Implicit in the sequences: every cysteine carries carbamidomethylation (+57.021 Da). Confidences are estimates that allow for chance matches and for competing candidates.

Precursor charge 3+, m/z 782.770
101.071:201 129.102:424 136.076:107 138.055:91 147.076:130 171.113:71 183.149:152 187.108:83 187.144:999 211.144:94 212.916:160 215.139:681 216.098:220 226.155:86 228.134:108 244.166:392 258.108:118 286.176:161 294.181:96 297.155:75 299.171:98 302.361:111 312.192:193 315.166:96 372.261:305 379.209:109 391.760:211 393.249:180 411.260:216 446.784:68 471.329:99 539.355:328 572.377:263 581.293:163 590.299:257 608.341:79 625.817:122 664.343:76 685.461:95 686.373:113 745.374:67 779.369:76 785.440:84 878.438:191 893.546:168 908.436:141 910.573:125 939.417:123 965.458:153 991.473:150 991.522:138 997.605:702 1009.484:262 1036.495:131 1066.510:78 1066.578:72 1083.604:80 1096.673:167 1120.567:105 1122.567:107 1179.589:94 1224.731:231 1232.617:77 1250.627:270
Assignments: a2 (187.144) | y9 (997.605) | b2 (215.139) | y1-H2O (129.102) | y2 (244.166) | PITVK internal (539.355) | y3 (372.261) | b12 (1250.627) | y5 (572.377) | b9 (1009.484) | b11++ (590.299) | y12 (1224.731) | SQ internal (216.098) | PITV internal (411.260) | y7++ (391.760) | imm(Q) (101.071) | PIT internal (312.192) | y8-NH3 (893.546) | y10 (1096.673) | b11-H2O++ (581.293) | b3 (286.176) | PI-CO internal (183.149) | b9-H2O (991.473) | b8 (908.436) | y8 (910.573) | b12++ (625.817) | GAV internal (228.134) | b10 (1122.567) | imm(Y) (136.076) | y4 (471.329) | PIT-H2O internal (294.181) | VSQ internal (315.166) | y6 (685.461) | b11 (1179.589) | PI internal (211.144) | y2-H2O (226.155) | VS internal (187.108) | b12-H2O (1232.617) | VSQ-H2O internal (297.155) | y20++ (1066.578) | IG internal (171.113) | y8-H2O++ (446.784) | b7 (745.374)
Top hit: TLATDKDYTIGAVSQPITVKPK
Match probability: 99%
Formula: C105H176N26O34 | Theoretical neutral mass: 2345.2842 Da | Cleavages seen: 16 of 21 | Species: Legionella pneumophila

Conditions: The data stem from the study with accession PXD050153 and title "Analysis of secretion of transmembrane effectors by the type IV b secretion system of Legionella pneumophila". Sample source (organism): Legionella pneumophila. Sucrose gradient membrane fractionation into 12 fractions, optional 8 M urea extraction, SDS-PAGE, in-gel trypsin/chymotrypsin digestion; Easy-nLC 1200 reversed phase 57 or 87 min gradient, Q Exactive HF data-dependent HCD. Cleaved with trypsin. Fragmentation used: HCD.